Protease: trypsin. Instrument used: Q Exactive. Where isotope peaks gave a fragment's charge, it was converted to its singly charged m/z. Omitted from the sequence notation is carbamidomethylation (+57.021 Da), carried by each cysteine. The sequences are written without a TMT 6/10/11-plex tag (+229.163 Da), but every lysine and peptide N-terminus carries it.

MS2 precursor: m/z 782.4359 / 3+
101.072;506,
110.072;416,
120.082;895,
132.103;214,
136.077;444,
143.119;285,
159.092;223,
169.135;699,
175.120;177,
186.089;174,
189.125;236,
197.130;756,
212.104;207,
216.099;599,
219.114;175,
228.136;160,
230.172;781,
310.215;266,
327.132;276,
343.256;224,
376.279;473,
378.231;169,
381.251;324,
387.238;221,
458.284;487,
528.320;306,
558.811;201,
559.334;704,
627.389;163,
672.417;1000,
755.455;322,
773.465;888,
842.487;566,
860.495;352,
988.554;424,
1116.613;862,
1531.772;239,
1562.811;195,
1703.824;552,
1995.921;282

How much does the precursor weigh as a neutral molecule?
Applying (m/z − 1.00728) × 3 yields 2344.286 Da.

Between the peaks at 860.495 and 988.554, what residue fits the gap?
Gap 128.059: glutamine (Q), residue mass 128.059.

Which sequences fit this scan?
LDTLTSQQPVIAFVQTNAGL, probability 99%

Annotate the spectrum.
{"Imm-Q": 101.072, "Imm-F": 120.082, "y1": 132.103, "internal-PV-28": 169.135, "internal-NA": 186.089, "y2": 189.125, "internal-PV": 197.130, "internal-SQ": 216.099, "internal-AF": 219.114, "internal-VQ": 228.136, "whole tag": 230.172, "internal-PVI": 310.215, "b1": 343.256, "internal-PVIA": 381.251, "b2": 458.284, "internal-PVIAF": 528.320, "b3": 559.334, "internal-PVIAFV": 627.389, "b4": 672.417, "b5-18": 755.455, "b5": 773.465, "b6-18": 842.487, "b6": 860.495, "b7": 988.554, "b8": 1116.613}

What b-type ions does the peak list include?
b1, b2, b3, b4, b5, b6, b7 and b8.

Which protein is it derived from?
Ysc84 actin-binding domain-containing protein (H16_A0495, Q0KEC6), residues 159 to 178.